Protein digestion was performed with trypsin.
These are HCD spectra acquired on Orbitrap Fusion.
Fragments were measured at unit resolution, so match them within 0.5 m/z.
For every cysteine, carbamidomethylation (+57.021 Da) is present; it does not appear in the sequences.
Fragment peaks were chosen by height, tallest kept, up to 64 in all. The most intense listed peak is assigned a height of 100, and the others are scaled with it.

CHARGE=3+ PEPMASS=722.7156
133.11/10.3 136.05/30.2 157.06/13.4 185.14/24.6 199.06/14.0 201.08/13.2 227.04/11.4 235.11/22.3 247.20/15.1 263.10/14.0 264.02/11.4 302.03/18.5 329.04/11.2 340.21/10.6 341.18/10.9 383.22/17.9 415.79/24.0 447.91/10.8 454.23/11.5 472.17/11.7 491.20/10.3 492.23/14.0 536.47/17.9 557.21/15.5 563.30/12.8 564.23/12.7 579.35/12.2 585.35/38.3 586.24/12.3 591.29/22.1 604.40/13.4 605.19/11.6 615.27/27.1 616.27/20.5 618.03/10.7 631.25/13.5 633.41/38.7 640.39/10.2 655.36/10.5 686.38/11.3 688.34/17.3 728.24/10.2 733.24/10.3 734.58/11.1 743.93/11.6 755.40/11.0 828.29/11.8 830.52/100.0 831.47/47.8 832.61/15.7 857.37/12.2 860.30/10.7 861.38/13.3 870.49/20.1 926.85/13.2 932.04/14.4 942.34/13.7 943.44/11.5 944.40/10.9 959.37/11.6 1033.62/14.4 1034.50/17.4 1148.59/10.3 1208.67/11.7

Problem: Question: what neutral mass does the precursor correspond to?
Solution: 2165.125 Da, where the mass equals 3 times (m/z − 1.00728).

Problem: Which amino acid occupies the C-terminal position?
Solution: K, that is, lysine.

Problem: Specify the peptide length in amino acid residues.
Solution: Length: 20 residues.

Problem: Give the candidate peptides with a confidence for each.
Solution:
1) YVNDVPTGIYTIPEISSIGK: 99%

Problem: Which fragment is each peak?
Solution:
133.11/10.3[unassigned] 136.05/30.2[Imm-Y] 157.06/13.4[unassigned] 185.14/24.6[unassigned] 199.06/14.0[unassigned] 201.08/13.2[unassigned] 227.04/11.4[unassigned] 235.11/22.3[a2] 247.20/15.1[unassigned] 263.10/14.0[b2] 264.02/11.4[unassigned] 302.03/18.5[unassigned] 329.04/11.2[unassigned] 340.21/10.6[unassigned] 341.18/10.9[unassigned] 383.22/17.9[unassigned] 415.79/24.0[y8^2+] 447.91/10.8[unassigned] 454.23/11.5[unassigned] 472.17/11.7[unassigned] 491.20/10.3[y5] 492.23/14.0[b4] 536.47/17.9[unassigned] 557.21/15.5[unassigned] 563.30/12.8[a5] 564.23/12.7[unassigned] 579.35/12.2[unassigned] 585.35/38.3[unassigned] 586.24/12.3[unassigned] 591.29/22.1[b5] 604.40/13.4[y6] 605.19/11.6[unassigned] 615.27/27.1[unassigned] 616.27/20.5[unassigned] 618.03/10.7[unassigned] 631.25/13.5[unassigned] 633.41/38.7[unassigned] 640.39/10.2[unassigned] 655.36/10.5[unassigned] 686.38/11.3[unassigned] 688.34/17.3[b6] 728.24/10.2[unassigned] 733.24/10.3[unassigned] 734.58/11.1[unassigned] 743.93/11.6[unassigned] 755.40/11.0[unassigned] 828.29/11.8[unassigned] 830.52/100.0[y8] 831.47/47.8[y8 13C] 832.61/15.7[unassigned] 857.37/12.2[unassigned] 860.30/10.7[unassigned] 861.38/13.3[unassigned] 870.49/20.1[unassigned] 926.85/13.2[unassigned] 932.04/14.4[unassigned] 942.34/13.7[unassigned] 943.44/11.5[unassigned] 944.40/10.9[unassigned] 959.37/11.6[unassigned] 1033.62/14.4[unassigned] 1034.50/17.4[unassigned] 1148.59/10.3[unassigned] 1208.67/11.7[unassigned]

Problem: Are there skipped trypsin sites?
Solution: No missed sites.